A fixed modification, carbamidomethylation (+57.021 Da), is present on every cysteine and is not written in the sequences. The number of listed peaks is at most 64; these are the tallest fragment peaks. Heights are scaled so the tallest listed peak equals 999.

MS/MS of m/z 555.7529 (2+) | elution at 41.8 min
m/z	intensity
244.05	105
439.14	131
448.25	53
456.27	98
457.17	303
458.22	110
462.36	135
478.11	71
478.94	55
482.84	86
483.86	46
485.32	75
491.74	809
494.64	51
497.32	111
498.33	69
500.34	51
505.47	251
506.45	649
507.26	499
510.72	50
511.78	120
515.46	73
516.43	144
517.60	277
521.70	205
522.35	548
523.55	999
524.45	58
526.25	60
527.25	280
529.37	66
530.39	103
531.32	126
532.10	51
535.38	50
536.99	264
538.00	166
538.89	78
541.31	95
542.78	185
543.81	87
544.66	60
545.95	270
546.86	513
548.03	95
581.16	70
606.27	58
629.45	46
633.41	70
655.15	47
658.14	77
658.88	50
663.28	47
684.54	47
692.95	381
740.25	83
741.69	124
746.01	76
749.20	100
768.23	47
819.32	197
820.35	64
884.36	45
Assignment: KDYARYS[+79.9663]K
Conf.: 80%
Next best: KDYARY[+79.9663]SK (5%)
These differ only in where the modification sits.
Source protein: Transmembrane 9 superfamily member 3 (Tm9sf3, Q9ET30)
Location: 248-255
Peak identities under the best match: y4 (633.41) | y7^2 (491.74) | b2 (244.05) | b4 (478.11) | y4-H3PO4 (535.38) | y7-H3PO4 (884.36) | b7^2 or y7-H2O^2 (482.84) | parent-H3PO4^2 (506.45) | parent-H2O^2 (546.86)

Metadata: Sample species: Mus musculus. Sample conditions: material: hippocampus; time: 9 months of age; extract: TiO2-enriched phosphopeptides. The protease used was trypsin. Acquired on LTQ Orbitrap Elite with CID. Expect fragment mass errors of up to 0.5 m/z.